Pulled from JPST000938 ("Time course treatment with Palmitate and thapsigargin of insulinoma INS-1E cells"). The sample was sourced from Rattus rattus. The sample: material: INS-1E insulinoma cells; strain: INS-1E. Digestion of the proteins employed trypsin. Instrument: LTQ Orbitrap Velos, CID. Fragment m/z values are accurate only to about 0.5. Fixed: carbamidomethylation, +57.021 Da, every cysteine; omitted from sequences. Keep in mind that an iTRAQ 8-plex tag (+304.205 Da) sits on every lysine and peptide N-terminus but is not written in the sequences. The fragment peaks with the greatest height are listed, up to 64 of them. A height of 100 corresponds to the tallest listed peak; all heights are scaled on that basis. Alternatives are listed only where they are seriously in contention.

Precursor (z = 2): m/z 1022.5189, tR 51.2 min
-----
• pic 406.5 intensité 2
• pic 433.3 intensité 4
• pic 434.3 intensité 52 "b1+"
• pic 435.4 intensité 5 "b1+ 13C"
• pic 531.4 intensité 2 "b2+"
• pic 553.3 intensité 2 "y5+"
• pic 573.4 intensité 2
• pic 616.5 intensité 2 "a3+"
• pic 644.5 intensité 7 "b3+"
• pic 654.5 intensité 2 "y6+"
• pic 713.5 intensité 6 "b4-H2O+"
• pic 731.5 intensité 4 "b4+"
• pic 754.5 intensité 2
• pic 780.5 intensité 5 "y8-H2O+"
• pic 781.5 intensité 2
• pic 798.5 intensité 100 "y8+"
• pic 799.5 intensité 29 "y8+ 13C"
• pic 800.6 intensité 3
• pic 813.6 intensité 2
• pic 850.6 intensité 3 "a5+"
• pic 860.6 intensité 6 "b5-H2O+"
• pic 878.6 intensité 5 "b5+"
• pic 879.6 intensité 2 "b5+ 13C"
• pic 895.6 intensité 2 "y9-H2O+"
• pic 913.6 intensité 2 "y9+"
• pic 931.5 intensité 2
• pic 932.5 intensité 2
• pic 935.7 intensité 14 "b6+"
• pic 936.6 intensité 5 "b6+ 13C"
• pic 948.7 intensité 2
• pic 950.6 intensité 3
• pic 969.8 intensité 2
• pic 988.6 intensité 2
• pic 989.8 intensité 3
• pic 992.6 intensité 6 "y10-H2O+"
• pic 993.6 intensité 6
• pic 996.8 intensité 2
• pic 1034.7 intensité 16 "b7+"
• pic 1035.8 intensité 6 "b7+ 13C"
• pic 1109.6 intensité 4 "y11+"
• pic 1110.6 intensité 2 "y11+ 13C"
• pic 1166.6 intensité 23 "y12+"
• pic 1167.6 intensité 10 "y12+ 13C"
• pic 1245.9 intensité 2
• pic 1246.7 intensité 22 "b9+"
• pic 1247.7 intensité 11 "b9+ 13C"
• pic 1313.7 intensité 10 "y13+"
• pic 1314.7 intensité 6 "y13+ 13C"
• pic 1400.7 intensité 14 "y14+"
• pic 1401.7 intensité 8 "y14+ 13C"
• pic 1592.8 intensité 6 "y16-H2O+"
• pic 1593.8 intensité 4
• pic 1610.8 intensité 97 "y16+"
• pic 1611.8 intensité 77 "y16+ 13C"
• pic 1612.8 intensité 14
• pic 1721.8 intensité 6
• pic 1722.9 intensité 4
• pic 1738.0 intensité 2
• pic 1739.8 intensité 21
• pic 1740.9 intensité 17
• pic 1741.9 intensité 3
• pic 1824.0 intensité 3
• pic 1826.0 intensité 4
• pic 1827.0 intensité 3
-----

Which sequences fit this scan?
EPLSFGVPDGSTGFSSR
Estimated probability: 0.99

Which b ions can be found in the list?
b1, b2, b3, b4, b5, b6, b7 and b9.

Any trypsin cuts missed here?
Missed sites: 0.